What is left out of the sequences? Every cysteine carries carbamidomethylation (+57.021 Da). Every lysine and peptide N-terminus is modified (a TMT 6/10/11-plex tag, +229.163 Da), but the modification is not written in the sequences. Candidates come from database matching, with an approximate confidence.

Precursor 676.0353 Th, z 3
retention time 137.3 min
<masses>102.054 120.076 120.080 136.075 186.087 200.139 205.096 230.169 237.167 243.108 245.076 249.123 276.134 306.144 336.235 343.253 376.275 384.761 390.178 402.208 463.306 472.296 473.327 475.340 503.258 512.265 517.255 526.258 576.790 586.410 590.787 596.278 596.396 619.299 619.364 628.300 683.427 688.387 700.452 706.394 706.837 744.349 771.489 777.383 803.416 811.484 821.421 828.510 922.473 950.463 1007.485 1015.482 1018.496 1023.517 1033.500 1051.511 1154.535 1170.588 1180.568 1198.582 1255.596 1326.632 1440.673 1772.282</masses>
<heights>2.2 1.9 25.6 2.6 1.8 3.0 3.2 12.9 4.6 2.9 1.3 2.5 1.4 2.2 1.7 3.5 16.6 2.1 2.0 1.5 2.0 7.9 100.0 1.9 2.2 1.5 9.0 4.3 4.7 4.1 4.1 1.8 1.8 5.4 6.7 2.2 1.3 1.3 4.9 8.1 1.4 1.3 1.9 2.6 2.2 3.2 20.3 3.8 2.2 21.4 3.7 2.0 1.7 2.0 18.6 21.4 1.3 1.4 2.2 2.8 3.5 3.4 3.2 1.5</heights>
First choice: LEFSDETFGANIPK 0.99
Error: +0.8 ppm
Share of listed intensity explained: 83%
Bond coverage: 13 of 13
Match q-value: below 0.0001
Protein's organism: Felis catus
Observed mass: 2025.084 Da
Assigned peaks:
E immonium: 102.054
F immonium: 120.080
int. AN: 186.087
int. FG: 205.096
cleaved tag: 230.169
y2 2+: 237.167
int. GAN: 243.108
int. DE: 245.076
int. TF: 249.123
int. FGA: 276.134
int. TFG: 306.144
b1: 343.253
y1: 376.275
int. FGAN: 390.178
b2: 472.296
y2: 473.327
y3: 586.410
b3: 619.364
y4-NH3: 683.427
b4-H2O: 688.387
y4: 700.452
b4: 706.394
y5: 771.489
b5-H2O: 803.416
y6-NH3: 811.484
b5: 821.421
y6: 828.510
a6: 922.473
b6: 950.463
a7: 1023.517
b7-H2O: 1033.500
b7: 1051.511
a8: 1170.588
b8-H2O: 1180.568
b8: 1198.582
b9: 1255.596
b10: 1326.632
b11: 1440.673

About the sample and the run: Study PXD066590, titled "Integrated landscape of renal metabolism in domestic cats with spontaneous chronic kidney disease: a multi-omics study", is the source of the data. Organism(s): Felis catus. The sample: material: kidney cortex. Proteins were proteolysed with trypsin. The instrument in this experiment was Orbitrap Fusion Lumos.